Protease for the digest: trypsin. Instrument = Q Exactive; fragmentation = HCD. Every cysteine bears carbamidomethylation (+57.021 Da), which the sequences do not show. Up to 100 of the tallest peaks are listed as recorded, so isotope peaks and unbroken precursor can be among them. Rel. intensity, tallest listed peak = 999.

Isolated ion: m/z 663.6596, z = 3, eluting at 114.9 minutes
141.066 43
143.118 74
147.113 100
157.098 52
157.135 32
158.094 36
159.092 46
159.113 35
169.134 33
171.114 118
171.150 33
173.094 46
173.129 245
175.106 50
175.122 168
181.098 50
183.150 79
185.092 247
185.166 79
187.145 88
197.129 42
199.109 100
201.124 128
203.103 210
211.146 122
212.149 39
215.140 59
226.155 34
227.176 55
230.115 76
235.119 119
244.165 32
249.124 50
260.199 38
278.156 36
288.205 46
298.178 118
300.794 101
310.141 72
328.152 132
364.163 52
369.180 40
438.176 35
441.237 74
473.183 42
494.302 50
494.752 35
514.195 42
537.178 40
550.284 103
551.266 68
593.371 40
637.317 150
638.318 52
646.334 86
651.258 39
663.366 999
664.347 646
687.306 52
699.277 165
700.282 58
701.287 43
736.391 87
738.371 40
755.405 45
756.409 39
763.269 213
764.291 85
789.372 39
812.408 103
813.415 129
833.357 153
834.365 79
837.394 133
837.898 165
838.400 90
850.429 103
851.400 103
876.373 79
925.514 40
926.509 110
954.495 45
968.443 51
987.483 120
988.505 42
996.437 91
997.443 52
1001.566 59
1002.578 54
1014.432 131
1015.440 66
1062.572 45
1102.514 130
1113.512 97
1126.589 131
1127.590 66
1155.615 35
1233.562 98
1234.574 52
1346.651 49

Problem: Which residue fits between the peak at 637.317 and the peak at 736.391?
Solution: The difference is 99.074, which corresponds to valine (V), residue mass 99.068.

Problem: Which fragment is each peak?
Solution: 158.094 [y1-NH3], 175.106 [a2], 175.122 [y1], 185.092 [b2-H2O], 203.103 [b2], 298.178 [b3-H2O], 310.141 [int(PTE-H2O)], 328.152 [int(PTE)], 441.237 [int(IPTE)], 550.284 [y4], 637.317 [y5], 638.318 [y5 iso1], 687.306 [int(PTEIMD)], 736.391 [y6], 837.394 [y14++], 837.898 [y14++ iso1], 838.400 [y14++ iso2], 850.429 [y7], 987.483 [y8], 1102.514 [y9], 1233.562 [y10], 1234.574 [y10 iso1], 1346.651 [y11]

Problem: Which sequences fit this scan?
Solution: TTIPTEIMDHNVSPFMR - 99%

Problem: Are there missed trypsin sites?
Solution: No missed sites.

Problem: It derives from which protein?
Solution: Sulfotransferase 1A1 (Sult1a1, P17988), residues 237 to 253.

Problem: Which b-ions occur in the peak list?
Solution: b2.